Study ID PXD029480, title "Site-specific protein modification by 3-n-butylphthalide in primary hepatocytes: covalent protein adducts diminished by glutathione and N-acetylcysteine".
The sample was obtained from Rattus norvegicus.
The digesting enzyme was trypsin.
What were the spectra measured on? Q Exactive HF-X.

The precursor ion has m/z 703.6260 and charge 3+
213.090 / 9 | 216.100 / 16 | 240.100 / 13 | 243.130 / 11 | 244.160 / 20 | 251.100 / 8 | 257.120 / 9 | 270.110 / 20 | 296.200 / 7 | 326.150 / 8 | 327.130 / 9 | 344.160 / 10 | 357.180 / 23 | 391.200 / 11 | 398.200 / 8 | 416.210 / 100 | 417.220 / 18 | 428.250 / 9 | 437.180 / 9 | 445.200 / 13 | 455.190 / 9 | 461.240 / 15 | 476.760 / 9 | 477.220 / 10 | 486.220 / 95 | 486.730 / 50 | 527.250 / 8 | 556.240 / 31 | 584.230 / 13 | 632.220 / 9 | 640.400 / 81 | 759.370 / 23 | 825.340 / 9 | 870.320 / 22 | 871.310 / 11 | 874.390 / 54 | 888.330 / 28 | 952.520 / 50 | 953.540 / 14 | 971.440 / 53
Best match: QQSQEDGDYSPN(deam)GSAQPGDK
Probability correct: 0.90
Mods: deamidation on N12
Elemental formula: C84H125N25O39
Monoisotopic mass: 2107.8566 Da
Error: -0.2 ppm
Backbone bonds with an ion: 7 of 19
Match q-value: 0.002
Interpreted peaks: 416.210 -> y4; 486.220 -> y10^2; 874.390 -> y9; 971.440 -> y10; 888.330 -> b8; 759.370 -> y8; 870.320 -> b8-18; 270.110 -> internal-PN(deam)G; 240.100 -> b2-17; 584.230 -> b5-17; 871.310 -> b8-17; 344.160 -> b3; 477.220 -> y10-18^2; 455.190 -> b4-17; 257.120 -> b2; 327.130 -> b3-17; 527.250 -> y5-17; 251.100 -> internal-YS; 326.150 -> b3-18; 398.200 -> y4-18